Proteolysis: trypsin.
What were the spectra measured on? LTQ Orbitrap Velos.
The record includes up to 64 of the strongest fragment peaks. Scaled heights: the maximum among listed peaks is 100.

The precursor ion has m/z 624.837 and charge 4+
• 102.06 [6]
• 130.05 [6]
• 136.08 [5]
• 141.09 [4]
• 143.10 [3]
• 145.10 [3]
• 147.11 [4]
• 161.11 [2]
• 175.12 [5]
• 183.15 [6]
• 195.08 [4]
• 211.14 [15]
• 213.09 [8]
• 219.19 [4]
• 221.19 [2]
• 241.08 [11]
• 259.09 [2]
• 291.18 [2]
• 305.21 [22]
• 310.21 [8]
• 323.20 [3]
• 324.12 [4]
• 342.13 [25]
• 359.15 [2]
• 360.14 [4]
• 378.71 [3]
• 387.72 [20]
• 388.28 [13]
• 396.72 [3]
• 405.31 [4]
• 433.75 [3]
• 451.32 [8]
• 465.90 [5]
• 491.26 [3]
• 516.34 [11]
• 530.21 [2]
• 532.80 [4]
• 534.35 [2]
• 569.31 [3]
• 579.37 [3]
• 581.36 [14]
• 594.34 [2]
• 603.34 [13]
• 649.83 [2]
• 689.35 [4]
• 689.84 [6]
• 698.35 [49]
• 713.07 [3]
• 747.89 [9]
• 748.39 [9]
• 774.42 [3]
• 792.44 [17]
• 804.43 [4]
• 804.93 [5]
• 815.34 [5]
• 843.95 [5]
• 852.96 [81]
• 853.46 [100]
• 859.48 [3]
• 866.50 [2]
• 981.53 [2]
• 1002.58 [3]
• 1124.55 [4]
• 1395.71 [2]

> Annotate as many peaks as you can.
m/z 175.12: y1
m/z 581.36: y4
m/z 291.18: y4++
m/z 866.50: y7
m/z 433.75: y7++
m/z 981.53: y8
m/z 491.26: y8++
m/z 649.83: y11++
m/z 1395.71: y12
m/z 698.35: y12++
m/z 465.90: y12+++
m/z 747.89: y13++
m/z 804.43: y14++
m/z 852.96: y15++
m/z 713.07: y16+++
m/z 130.05: b1
m/z 259.09: b2
m/z 360.14: b3
m/z 792.44: b4
m/z 396.72: b4++
m/z 1002.58: b6
m/z 689.35: y12-H2O++
m/z 689.84: y12-NH3++
m/z 843.95: y15-H2O++
m/z 241.08: b2-H2O
m/z 342.13: b3-H2O
m/z 774.42: b4-H2O
m/z 387.72: b4-H2O++
m/z 102.06: a1
m/z 183.15: internal-PL-CO
m/z 211.14: internal-PL
m/z 310.21: internal-PLV
m/z 516.34: internal-TK(+304.21)-H2O
m/z 530.21: internal-PTTDD
m/z 534.35: internal-TK(+304.21)
m/z 305.21: whole tag
m/z 748.39: y13++ isotope
m/z 804.93: y14++ isotope
m/z 853.46: y15++ isotope

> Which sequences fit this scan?
(+42.01)-SETK(+304.21)PLVPTTDDAVDHLRR
Confidence: 99%